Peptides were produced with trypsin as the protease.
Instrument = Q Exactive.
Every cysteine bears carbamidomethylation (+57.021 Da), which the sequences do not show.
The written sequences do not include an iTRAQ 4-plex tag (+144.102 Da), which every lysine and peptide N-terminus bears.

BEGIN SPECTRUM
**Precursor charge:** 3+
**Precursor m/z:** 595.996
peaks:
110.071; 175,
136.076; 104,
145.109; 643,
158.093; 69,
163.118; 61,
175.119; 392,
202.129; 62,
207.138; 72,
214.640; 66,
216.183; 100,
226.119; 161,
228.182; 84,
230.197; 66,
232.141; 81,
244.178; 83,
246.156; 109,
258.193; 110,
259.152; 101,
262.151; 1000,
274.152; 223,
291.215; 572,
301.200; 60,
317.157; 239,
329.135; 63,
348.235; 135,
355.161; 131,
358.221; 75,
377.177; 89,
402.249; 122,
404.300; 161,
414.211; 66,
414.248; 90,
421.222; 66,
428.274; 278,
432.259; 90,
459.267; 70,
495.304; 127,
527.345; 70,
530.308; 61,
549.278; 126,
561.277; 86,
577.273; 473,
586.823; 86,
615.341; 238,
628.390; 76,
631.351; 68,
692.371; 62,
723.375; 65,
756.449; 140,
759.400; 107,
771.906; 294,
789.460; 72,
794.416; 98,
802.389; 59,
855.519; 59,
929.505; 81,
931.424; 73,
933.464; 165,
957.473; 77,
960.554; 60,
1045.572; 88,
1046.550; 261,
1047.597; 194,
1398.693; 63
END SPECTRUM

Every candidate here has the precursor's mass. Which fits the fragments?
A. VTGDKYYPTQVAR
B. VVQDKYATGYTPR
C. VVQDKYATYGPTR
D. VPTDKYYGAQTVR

VPTDKYYGAQTVR, option D. Matched b and y ions: 6 for A, 3 for B, 3 for C and 8 for D.

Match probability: 0.99
Ion assignments: 175.12 = y1; 631.35 = y6; 794.42 = y7; 957.47 = y8; 615.34 = y9(2+); 723.38 = y11(2+); 771.91 = y12(2+); 244.18 = b1; 158.09 = y1-NH3; 216.18 = a1; 136.08 = imm. Y; 145.11 = intact tag